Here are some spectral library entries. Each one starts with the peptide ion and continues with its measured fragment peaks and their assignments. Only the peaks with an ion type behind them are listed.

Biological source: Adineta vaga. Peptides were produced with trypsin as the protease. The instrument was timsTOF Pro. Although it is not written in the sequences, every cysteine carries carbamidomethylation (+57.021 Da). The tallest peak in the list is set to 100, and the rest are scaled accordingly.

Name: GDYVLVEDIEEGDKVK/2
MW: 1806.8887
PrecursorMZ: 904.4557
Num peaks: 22
336.119 87 b3
407.193 36 a4
435.188 88 b4
489.308 7 y4
520.279 26 a5
546.324 21 y5
548.271 100 b5
581.291 6 y10++
619.340 14 a6
630.824 7 y11++
647.339 42 b6
675.369 32 y6
687.362 37 y12++
736.893 11 y13++
804.408 51 y7
818.431 7 y14++
917.494 21 y8
1032.523 44 y9
1143.552 8 y10-H2O
1161.561 97 y10
1260.631 49 y11
1373.714 28 y12
Confidence: 99%

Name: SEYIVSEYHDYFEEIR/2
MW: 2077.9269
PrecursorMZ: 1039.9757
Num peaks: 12
288.208 40 y2
380.145 100 b3
417.242 28 y3
465.235 26 a4
493.231 90 b4
574.288 32 b5-H2O
592.299 59 b5
693.352 28 y5
744.330 65 y11++
971.445 38 b8
1108.504 46 b9
1487.636 33 y11
Confidence: 99%